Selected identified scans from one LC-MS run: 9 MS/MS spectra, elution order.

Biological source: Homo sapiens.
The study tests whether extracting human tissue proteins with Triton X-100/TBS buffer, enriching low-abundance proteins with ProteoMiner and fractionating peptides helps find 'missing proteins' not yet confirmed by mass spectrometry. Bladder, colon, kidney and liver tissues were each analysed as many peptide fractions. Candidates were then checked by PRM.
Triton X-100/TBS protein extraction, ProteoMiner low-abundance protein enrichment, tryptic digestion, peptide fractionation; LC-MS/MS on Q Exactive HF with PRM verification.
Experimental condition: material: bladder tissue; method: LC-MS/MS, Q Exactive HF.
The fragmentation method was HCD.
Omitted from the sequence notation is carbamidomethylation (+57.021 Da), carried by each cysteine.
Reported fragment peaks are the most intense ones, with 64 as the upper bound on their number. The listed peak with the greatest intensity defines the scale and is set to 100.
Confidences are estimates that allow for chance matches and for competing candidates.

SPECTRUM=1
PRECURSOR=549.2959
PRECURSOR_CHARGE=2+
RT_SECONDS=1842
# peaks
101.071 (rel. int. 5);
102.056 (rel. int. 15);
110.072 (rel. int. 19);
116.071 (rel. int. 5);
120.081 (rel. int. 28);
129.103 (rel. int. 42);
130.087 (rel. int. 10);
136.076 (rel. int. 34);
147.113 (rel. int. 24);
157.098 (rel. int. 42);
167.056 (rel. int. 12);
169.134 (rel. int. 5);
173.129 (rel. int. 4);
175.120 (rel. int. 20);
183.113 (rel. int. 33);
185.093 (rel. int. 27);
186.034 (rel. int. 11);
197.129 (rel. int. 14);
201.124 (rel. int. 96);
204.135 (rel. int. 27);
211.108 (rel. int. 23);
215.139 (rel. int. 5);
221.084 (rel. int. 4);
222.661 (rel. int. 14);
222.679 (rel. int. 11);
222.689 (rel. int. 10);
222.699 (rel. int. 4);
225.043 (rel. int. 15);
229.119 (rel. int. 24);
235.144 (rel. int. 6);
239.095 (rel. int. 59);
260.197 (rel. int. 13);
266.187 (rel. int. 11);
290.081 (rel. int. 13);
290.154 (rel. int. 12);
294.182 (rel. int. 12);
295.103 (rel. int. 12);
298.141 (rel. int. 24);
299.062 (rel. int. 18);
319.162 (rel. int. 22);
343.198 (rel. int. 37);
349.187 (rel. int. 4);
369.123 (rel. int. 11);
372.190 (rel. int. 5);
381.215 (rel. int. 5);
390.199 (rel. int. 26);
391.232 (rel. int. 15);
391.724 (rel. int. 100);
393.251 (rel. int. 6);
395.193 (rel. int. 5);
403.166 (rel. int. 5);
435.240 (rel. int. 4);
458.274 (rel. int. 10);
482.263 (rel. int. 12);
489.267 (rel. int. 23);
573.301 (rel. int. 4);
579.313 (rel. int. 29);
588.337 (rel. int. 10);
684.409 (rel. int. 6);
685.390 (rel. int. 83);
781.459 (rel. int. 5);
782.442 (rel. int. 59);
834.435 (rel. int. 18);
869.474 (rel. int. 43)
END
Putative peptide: EVSPPVVAN(deam)GK [0.99]
Assigned peaks: a1 = 102.056; y1-H2O = 129.103; y1-NH3 = 130.087; y1 = 147.113; internal-SP-CO = 157.098; internal-PV-CO = 169.134; internal-SP = 185.093; internal-PV = 197.129; a2 = 201.124; y2 = 204.135; b2-H2O = 211.108; b2 = 229.119; internal-PPV = 294.182; b3-H2O = 298.141; y3 = 319.162; y7(2+) = 343.198; y4-H2O = 372.190; internal-VSPP = 381.215; y4 = 390.199; y8(2+) = 391.724; internal-PPVV = 393.251; b4-H2O = 395.193; y9(2+) = 435.240; internal-PVVAN(deam) = 482.263; y5 = 489.267; internal-PPVVAN(deam) = 579.313; y6 = 588.337; y7 = 685.390; y8 = 782.442; y9 = 869.474

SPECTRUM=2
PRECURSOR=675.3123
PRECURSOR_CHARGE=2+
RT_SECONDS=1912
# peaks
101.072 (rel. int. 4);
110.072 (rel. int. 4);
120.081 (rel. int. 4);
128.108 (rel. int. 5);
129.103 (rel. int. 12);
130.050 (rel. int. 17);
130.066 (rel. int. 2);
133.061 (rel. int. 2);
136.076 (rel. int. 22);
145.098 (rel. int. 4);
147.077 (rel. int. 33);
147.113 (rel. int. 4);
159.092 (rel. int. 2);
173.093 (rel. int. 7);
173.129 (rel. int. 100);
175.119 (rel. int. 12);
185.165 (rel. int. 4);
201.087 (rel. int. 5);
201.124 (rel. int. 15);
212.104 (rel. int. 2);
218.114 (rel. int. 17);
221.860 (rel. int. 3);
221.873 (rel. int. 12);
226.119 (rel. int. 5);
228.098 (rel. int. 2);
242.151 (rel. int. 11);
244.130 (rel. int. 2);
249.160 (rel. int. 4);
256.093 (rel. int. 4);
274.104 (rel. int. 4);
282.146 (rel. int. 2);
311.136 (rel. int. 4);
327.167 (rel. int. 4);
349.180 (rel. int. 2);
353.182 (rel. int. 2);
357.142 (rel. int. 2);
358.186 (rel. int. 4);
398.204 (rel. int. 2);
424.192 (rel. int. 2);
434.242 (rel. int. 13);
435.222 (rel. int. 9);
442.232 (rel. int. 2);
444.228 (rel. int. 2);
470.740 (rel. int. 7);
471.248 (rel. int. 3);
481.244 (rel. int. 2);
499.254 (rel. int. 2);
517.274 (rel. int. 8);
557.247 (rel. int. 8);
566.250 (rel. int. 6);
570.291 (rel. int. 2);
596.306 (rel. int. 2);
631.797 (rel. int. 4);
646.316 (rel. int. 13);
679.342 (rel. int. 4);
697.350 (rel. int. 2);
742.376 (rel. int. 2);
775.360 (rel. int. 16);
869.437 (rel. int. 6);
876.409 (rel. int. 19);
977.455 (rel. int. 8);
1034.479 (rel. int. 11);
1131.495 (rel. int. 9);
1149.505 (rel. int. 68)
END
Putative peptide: SIN(deam)GTTEENLDR [0.99]
Assigned peaks: a2 = 173.129; y1 = 175.119; b2 = 201.124; internal-N(deam)GT-H2O = 256.093; internal-N(deam)GT = 274.104; y4 = 517.274; y10-H2O(2+) = 566.250; y11(2+) = 631.797; y5 = 646.316; y6 = 775.360; y7 = 876.409; y8 = 977.455; y9 = 1034.479; y10-H2O = 1131.495; y10 = 1149.505

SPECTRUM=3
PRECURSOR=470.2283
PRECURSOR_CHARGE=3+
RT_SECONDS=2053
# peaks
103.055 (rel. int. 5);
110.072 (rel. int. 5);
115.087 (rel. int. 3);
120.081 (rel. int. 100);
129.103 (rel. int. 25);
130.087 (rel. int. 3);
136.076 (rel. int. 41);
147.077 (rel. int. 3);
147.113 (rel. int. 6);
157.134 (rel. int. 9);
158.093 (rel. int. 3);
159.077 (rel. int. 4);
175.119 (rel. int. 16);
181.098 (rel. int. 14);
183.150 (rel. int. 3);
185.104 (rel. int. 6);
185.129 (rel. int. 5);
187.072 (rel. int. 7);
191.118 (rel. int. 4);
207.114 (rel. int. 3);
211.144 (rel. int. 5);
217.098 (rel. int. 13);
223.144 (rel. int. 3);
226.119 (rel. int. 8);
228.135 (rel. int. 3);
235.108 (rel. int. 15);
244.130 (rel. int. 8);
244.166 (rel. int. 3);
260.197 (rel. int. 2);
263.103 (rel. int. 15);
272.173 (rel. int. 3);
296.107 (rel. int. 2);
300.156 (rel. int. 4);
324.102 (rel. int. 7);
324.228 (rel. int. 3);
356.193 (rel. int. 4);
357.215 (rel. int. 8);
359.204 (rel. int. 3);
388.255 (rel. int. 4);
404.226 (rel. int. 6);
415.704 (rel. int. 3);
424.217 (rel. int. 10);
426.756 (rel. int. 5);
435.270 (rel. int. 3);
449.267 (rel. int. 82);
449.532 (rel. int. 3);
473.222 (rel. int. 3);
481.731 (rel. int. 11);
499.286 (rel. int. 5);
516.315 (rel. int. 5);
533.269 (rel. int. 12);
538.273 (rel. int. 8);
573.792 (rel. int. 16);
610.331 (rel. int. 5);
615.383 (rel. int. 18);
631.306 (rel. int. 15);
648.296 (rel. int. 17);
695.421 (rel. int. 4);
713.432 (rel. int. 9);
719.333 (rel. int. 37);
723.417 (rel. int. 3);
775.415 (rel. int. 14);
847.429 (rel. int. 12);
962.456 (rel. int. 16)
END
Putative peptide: FDALDKADETQR [0.99]
Assigned peaks: imm(F) = 120.081; internal-AL-CO = 157.134; y1-NH3 = 158.093; internal-DA-CO = 159.077; y1 = 175.119; internal-AL = 185.129; internal-DA = 187.072; a2 = 235.108; internal-DK = 244.130; b2 = 263.103; internal-DAL = 300.156; internal-LDK = 357.215; y3 = 404.226; y7-NH3(2+) = 415.704; y7(2+) = 424.217; y8-NH3(2+) = 473.222; y8(2+) = 481.731; y4 = 533.269; y9(2+) = 538.273; y10(2+) = 573.792; y11(2+) = 631.306; y5 = 648.296; y6 = 719.333; y7 = 847.429; y8 = 962.456

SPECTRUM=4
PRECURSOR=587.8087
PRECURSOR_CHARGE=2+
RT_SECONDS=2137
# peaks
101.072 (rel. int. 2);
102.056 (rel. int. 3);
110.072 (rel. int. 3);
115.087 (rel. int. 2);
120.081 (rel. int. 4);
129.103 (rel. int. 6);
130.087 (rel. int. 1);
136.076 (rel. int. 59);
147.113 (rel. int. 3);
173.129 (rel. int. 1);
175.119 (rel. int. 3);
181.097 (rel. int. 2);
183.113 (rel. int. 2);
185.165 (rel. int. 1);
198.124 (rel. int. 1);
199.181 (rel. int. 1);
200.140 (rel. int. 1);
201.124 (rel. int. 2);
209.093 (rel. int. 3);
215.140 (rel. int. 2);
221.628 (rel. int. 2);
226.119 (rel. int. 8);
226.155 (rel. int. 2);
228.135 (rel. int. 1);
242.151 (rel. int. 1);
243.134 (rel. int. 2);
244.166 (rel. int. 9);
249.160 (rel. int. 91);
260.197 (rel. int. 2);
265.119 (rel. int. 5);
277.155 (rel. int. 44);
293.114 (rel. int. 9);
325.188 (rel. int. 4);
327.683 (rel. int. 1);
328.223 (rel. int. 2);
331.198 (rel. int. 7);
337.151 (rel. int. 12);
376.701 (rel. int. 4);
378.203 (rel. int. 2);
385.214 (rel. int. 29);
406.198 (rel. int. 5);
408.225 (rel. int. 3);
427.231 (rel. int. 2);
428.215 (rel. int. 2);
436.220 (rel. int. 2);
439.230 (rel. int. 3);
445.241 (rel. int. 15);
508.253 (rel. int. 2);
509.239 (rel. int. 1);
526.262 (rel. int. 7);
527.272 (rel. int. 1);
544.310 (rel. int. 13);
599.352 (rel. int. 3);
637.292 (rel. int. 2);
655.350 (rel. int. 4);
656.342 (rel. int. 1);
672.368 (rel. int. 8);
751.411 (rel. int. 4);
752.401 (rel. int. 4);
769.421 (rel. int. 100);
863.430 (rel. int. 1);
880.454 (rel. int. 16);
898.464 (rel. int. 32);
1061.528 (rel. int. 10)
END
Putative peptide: LYEPQVNSPK [0.99]
Assigned peaks: imm(Q) = 101.072; imm(E) = 102.056; y1-H2O = 129.103; y1-NH3 = 130.087; imm(Y) = 136.076; y1 = 147.113; internal-PQ-CO = 198.124; internal-QV-CO = 200.140; internal-PQ = 226.119; y2-H2O = 226.155; internal-QV = 228.135; y2 = 244.166; a2 = 249.160; internal-YE-CO = 265.119; b2 = 277.155; internal-YE = 293.114; internal-PQV = 325.188; y6-H2O(2+) = 327.683; y3 = 331.198; y7-NH3(2+) = 376.701; a3 = 378.203; y7(2+) = 385.214; b3 = 406.198; y4-H2O = 427.231; y4-NH3 = 428.215; internal-PQVN = 439.230; y4 = 445.241; internal-PQVNS = 526.262; y5 = 544.310; y6 = 672.368; y7-H2O = 751.411; y7-NH3 = 752.401; y7 = 769.421; y8-H2O = 880.454; y8 = 898.464; y9 = 1061.528

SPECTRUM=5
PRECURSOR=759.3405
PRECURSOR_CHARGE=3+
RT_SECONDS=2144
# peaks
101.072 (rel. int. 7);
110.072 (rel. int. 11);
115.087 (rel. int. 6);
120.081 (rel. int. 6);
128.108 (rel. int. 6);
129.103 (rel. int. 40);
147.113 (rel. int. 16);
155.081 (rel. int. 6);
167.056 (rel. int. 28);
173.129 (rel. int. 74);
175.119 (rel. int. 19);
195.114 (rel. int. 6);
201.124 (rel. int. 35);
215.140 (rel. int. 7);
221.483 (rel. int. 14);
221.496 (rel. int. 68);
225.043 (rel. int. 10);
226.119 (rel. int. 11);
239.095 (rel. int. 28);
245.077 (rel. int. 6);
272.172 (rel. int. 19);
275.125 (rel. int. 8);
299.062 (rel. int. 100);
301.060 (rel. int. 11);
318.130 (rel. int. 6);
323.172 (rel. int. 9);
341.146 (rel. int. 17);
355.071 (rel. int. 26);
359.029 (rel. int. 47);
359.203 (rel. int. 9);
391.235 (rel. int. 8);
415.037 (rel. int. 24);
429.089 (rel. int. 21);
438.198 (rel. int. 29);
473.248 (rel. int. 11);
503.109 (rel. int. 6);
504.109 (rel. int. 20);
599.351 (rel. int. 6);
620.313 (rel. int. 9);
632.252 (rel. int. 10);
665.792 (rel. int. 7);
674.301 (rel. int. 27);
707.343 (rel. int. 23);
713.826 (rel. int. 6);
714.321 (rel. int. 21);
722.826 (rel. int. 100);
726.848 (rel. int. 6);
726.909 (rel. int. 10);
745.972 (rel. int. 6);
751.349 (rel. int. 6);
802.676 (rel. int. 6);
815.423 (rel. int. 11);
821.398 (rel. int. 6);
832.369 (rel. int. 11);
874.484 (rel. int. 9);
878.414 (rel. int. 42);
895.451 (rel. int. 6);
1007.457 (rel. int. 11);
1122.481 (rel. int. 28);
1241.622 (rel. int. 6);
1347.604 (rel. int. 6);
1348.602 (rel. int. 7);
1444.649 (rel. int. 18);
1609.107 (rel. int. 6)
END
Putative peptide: TVSETANEPPQDEGNSFNSPR [0.99]
Assigned peaks: imm(Q) = 101.072; imm(F) = 120.081; a2 = 173.129; y1 = 175.119; internal-PP = 195.114; b2 = 201.124; internal-PQ = 226.119; internal-DE = 245.077; y2 = 272.172; internal-SET = 318.130; internal-PPQ = 323.172; internal-NEP = 341.146; y3 = 359.203; internal-NEPP = 438.198; y4 = 473.248; y5 = 620.313; y12-NH3(2+) = 665.792; y12(2+) = 674.301; y6 = 707.343; y13-H2O(2+) = 713.826; y13-NH3(2+) = 714.321; y13(2+) = 722.826; y7 = 821.398; b8 = 832.369; y8 = 878.414; y9 = 1007.457; y10 = 1122.481; y12 = 1347.604; y12+i = 1348.602; y13 = 1444.649

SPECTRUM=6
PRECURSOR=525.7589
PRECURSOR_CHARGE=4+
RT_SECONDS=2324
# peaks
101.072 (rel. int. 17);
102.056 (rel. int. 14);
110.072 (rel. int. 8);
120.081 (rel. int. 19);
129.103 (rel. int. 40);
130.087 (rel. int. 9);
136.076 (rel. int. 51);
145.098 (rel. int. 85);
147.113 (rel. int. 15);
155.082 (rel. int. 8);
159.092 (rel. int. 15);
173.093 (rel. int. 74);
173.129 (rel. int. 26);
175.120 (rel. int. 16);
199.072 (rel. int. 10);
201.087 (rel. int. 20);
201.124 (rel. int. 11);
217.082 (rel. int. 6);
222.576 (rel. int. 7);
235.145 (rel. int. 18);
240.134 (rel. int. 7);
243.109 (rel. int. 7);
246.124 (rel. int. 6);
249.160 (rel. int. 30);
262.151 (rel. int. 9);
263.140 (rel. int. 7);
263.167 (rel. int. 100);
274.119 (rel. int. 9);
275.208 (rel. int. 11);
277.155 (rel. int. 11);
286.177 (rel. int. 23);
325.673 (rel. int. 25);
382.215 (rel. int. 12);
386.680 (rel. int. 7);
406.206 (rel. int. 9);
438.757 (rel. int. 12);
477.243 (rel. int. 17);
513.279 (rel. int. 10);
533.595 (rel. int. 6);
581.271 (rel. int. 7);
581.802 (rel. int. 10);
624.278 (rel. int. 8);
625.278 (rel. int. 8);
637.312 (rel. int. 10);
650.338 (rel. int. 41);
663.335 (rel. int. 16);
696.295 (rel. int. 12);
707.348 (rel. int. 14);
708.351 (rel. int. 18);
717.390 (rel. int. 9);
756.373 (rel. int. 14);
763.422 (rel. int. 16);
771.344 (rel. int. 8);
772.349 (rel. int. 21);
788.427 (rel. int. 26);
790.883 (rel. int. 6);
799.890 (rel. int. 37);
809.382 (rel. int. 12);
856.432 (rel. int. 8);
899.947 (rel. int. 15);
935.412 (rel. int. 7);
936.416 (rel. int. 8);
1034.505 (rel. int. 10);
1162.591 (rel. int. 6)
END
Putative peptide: TAESLSWYKDEEEKEKK [0.99]
Assigned peaks: imm(E) = 102.056; y1-H2O = 129.103; y1-NH3 = 130.087; imm(Y) = 136.076; a2 = 145.098; y1 = 147.113; b2-H2O = 155.082; imm(W) = 159.092; b2 = 173.093; y2 = 275.208; y12(3+) = 533.595; y9(2+) = 581.802; y10(2+) = 663.335; y11(2+) = 756.373; y12-H2O(2+) = 790.883; y12(2+) = 799.890; y13(2+) = 856.432; y14(2+) = 899.947; y8 = 1034.505; y9 = 1162.591

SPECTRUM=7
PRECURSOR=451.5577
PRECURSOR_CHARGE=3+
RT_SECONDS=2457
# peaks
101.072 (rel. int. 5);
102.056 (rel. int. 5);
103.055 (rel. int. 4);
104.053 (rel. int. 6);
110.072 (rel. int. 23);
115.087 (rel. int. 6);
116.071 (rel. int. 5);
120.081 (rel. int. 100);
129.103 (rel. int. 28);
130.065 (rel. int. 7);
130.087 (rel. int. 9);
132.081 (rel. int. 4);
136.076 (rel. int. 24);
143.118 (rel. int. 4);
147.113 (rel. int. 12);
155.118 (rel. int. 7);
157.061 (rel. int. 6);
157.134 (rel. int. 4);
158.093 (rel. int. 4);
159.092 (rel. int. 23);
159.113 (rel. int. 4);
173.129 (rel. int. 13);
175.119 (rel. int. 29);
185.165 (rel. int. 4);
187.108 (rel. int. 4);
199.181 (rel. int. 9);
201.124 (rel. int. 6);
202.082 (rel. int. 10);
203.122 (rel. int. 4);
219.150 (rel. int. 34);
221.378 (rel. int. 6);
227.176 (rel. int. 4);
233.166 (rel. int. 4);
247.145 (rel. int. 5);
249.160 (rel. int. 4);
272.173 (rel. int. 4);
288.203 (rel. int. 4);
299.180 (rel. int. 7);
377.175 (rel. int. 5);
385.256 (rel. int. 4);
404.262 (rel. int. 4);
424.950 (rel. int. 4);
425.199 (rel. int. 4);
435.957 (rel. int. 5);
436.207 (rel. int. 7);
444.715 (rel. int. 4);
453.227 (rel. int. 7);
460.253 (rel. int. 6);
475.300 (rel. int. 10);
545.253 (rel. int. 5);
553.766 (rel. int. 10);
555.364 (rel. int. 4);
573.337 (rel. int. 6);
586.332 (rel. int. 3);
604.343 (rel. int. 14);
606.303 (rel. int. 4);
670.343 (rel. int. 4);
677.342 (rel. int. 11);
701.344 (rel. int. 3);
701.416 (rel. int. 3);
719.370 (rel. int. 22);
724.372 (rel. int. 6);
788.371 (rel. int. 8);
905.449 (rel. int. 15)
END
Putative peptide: FVSNWDEATKR [0.99]
Assigned peaks: imm(E) = 102.056; imm(F) = 120.081; y1-NH3 = 158.093; imm(W) = 159.092; internal-VS-CO = 159.113; y1 = 175.119; internal-VS = 187.108; internal-SN = 202.082; a2 = 219.150; b2 = 247.145; y3 = 404.262; y7-NH3(2+) = 444.715; y7(2+) = 453.227; y4 = 475.300; y9-NH3(2+) = 545.253; y9(2+) = 553.766; y5-H2O = 586.332; y5 = 604.343; y6 = 719.370; y7 = 905.449

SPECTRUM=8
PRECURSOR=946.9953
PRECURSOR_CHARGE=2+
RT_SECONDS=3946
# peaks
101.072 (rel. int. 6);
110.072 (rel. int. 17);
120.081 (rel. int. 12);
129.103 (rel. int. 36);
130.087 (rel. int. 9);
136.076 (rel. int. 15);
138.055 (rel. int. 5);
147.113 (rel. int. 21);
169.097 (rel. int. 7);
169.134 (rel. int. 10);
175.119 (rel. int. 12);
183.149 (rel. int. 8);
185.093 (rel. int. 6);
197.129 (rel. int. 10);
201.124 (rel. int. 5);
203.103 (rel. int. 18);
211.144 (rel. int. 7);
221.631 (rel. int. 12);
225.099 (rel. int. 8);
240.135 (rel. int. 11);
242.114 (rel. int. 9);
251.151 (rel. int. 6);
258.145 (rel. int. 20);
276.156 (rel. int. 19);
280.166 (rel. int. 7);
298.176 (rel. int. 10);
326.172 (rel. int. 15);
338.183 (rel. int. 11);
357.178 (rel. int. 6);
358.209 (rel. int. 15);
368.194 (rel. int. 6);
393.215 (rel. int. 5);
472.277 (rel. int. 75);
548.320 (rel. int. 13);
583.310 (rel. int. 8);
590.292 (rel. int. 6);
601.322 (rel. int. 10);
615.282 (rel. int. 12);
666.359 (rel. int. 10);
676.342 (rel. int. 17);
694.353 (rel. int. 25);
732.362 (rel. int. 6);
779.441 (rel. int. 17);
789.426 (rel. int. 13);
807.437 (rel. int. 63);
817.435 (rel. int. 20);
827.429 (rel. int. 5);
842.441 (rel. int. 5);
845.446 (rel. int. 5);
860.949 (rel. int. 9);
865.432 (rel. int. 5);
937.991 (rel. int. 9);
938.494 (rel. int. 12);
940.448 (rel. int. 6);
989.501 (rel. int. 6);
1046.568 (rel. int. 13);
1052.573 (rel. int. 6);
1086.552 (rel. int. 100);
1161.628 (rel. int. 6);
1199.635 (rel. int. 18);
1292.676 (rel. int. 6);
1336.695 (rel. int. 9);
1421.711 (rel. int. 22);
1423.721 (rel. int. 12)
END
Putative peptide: ATSPISHLPGSLMEPVEK [0.99]
Assigned peaks: imm(H) = 110.072; y1-H2O = 129.103; y1-NH3 = 130.087; y1 = 147.113; internal-PV-CO = 169.134; internal-PI-CO = 183.149; internal-SP = 185.093; internal-PV = 197.129; internal-IS = 201.124; internal-PI = 211.144; internal-SH = 225.099; b3-H2O = 242.114; internal-HL = 251.151; y2-H2O = 258.145; y2 = 276.156; internal-SPI-H2O = 280.166; internal-SPI = 298.176; internal-EPV = 326.172; internal-ISH = 338.183; b4 = 357.178; y4 = 472.277; internal-PISHL = 548.320; y5-H2O = 583.310; y5 = 601.322; internal-PGSLME = 615.282; a7 = 666.359; b7-H2O = 676.342; b7 = 694.353; y6 = 732.362; a8 = 779.441; b8-H2O = 789.426; b8 = 807.437; y15(2+) = 817.435; y7-H2O = 827.429; y7 = 845.446; y16(2+) = 860.949; p-H2O(2+) = 937.991; p-H2O(2+)+i = 938.494; y9 = 989.501; y10 = 1086.552; b12 = 1161.628; y11 = 1199.635; b13 = 1292.676; y12 = 1336.695; b14 = 1421.711; y13 = 1423.721

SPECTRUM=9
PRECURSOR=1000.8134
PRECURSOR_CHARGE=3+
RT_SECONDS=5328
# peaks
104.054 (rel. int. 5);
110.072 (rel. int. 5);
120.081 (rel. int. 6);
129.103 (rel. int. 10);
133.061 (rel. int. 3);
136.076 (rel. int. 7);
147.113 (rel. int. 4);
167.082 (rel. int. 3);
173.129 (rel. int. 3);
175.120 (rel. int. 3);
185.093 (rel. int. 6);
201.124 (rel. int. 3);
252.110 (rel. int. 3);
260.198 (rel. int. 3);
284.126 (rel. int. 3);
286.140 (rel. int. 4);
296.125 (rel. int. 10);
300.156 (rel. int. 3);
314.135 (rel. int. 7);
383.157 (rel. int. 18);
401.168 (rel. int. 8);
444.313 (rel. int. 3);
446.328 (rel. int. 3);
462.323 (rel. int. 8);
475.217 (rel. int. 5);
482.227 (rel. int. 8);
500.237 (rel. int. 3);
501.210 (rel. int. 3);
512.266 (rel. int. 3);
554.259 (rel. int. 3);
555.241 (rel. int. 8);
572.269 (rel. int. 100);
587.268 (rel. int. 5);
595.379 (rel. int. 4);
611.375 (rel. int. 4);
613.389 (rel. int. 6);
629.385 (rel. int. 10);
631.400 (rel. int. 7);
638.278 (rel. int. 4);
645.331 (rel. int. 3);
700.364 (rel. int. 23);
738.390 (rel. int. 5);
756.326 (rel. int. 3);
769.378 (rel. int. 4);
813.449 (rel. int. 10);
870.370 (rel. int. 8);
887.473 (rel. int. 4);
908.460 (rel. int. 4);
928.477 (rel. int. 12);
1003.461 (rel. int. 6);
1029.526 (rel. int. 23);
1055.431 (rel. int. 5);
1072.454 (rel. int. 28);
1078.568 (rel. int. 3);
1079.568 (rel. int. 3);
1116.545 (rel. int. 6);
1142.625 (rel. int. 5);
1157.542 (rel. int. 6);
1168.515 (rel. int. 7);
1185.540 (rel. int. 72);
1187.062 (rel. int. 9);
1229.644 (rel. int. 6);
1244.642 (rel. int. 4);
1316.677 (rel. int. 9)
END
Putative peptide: HNLFEDNMALPSESVSSLTDLKPPTGSN [0.99]
Assigned peaks: imm(M) = 104.054; imm(H) = 110.072; imm(F) = 120.081; y1 = 133.061; internal-PS-H2O = 167.082; internal-SL-CO = 173.129; internal-PS = 185.093; internal-SL = 201.124; b2 = 252.110; internal-PSE-H2O = 296.125; internal-PSE = 314.135; internal-PSES = 401.168; y5 = 475.217; internal-PSESV = 500.237; b8(2+) = 501.210; b4 = 512.266; y6-H2O = 554.259; y6-NH3 = 555.241; y6 = 572.269; internal-PSESVS = 587.268; y7 = 700.364; y8 = 813.449; b7 = 870.370; y18(2+) = 908.460; y9 = 928.477; y10 = 1029.526; b9-NH3 = 1055.431; b9 = 1072.454; a10 = 1157.542; b10-NH3 = 1168.515; b10 = 1185.540; y12 = 1229.644; y13 = 1316.677